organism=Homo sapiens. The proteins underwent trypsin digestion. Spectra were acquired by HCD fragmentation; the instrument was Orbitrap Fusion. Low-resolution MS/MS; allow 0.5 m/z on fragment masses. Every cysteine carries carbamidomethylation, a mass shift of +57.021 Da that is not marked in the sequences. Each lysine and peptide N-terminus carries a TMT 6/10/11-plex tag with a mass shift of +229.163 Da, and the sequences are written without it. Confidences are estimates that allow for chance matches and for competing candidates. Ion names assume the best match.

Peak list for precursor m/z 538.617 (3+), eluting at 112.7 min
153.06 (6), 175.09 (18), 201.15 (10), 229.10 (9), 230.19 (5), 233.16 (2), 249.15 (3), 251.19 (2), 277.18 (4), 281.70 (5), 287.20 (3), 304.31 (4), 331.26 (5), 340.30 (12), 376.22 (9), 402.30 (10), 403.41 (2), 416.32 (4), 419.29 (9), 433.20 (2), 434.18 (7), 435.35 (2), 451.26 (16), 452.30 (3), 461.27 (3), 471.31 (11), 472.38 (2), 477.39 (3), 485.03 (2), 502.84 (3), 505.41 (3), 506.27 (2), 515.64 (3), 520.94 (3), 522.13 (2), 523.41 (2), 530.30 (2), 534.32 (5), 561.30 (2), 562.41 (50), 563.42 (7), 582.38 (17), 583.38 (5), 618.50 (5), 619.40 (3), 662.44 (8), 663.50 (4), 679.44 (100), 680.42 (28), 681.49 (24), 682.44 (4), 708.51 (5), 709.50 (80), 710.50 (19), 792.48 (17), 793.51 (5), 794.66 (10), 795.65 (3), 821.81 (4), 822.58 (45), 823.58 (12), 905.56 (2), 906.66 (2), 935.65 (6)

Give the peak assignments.
175.09 [y1], 304.31 [y2], 451.26 [y3], 582.38 [y4], 679.44 [y5], 340.30 [y5(2+)], 792.48 [y6], 905.56 [y7], 402.30 [b2], 562.41 [b3], 709.50 [b4], 822.58 [b5], 935.65 [b6], 287.20 [y2-17], 662.44 [y5-17], 534.32 [a3], 403.41 [b2 13C], 452.30 [y3 13C], 563.42 [b3 13C], 583.38 [y4 13C], 663.50 [y5-17 13C], 680.42 [y5 13C], 710.50 [b4 13C], 793.51 [y6 13C], 823.58 [b5 13C]

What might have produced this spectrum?
TACFLLPMFER, 99%

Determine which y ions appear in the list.
y1, y2, y3, y4, y5, y6 and y7.

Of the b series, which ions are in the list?
b2, b3, b4, b5 and b6.